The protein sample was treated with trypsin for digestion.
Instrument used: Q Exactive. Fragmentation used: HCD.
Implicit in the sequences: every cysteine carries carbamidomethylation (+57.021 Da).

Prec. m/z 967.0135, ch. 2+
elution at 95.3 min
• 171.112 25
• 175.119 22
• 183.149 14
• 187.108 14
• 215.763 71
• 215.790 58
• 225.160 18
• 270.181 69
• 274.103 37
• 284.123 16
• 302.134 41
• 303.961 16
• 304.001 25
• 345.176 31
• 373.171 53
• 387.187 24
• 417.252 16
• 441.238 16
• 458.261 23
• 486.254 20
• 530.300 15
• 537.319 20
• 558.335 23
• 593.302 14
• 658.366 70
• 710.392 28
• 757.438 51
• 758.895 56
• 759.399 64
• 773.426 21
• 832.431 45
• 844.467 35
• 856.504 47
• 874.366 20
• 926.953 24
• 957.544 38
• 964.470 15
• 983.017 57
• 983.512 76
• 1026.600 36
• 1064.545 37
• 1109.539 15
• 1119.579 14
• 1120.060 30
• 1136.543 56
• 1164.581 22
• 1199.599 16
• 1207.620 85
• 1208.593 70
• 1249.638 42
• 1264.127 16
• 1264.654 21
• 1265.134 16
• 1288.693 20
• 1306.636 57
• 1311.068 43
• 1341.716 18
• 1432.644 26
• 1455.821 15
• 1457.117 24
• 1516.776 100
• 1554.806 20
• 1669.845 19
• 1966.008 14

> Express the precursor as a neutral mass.
Mass (neutral) 1932.012 Da, computed as (m/z − 1.00728) × 2.

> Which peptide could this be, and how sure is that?
VAVFPIGIGDQYDAAQLR 0.99

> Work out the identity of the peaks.
y1 175.119, y5 558.335, y8 964.470, y10 1136.543, y11 1249.638, y12 1306.636, y14 1516.776, y14(2+) 758.895, y15(2+) 832.431, b2 171.112, b3 270.181, b4 417.252, y14(2+) isotope 759.399

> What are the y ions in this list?
y1, y5, y8, y10, y11, y12, y14 and y15.

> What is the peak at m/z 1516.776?
The ion y14 gives the peak at m/z 1516.776; it corresponds to the last 14 residues (PIGIGDQYDAAQLR), charge 1+.